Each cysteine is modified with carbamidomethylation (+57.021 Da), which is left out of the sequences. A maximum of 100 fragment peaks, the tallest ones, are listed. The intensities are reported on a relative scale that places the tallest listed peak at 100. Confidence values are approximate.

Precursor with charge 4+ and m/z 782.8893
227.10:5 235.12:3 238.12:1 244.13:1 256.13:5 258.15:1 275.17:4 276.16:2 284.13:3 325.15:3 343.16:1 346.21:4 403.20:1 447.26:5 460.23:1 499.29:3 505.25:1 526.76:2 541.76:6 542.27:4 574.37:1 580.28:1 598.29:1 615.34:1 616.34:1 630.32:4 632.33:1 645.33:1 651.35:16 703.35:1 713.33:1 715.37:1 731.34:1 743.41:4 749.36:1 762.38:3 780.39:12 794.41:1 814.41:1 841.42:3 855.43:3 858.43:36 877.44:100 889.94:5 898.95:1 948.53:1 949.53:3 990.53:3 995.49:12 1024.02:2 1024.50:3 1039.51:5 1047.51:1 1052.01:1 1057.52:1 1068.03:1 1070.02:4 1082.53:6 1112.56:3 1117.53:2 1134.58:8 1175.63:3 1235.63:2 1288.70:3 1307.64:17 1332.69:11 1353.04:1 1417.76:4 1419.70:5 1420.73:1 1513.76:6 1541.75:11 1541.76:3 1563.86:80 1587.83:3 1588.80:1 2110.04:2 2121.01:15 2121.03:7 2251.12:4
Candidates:
1. RTTPSSIDHSPQPHPASPTGSLPEGFTAGAK, 99%
Monoisotopic mass: 3127.5323 Da | Precursor mass error: -1.3 ppm | Intensity explained: 67% | Backbone bonds with an ion: 18 of 30 | Protein's organism: Verticillium dahliae | Observed mass: 3127.528 Da
Fragment matches: y9 at 877.44, b8 at 858.43, b12 at 1307.64, y7 at 651.35, b21-H2O at 2121.01, b9 at 995.49, y8 at 780.39, b14 at 1541.75, y14 at 1332.69, y12 at 1134.58, b10++ at 541.76, a14 at 1513.76, b10 at 1082.53, internal-PE at 227.10, internal-PAS at 256.13, b17-H2O++ at 889.94, y5 at 447.26, y15 at 1419.70, y4 at 346.21, y3 at 275.17, b7 at 743.41, b6 at 630.32, b21++ at 1070.02, y17 at 1587.83, y10 at 990.53, b16++ at 855.43, y8-H2O at 762.38, internal-PEG at 284.13, internal-PH at 235.12, b8-NH3 at 841.42, y21++ at 1024.02, y13 at 1235.63, internal-PQPH at 460.23, b17++ at 898.95, internal-PAS-H2O at 238.12, y17++ at 794.41, b12-H2O++ at 645.33, y3-NH3 at 258.15, internal-SPTG at 343.16

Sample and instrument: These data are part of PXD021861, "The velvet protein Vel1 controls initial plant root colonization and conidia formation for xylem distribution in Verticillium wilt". This one is from Verticillium dahliae JR2. The sample: strain: JR2; material: mycelium; medium: potato dextrose medium; time: 72 h growth; extract: GFP-Trap affinity pull-down. Protease used: trypsin. The experiment used Q Exactive HF as its mass spectrometer. The peak lists were processed by MaxQuant, which moves fragments of known charge to their 1+ m/z.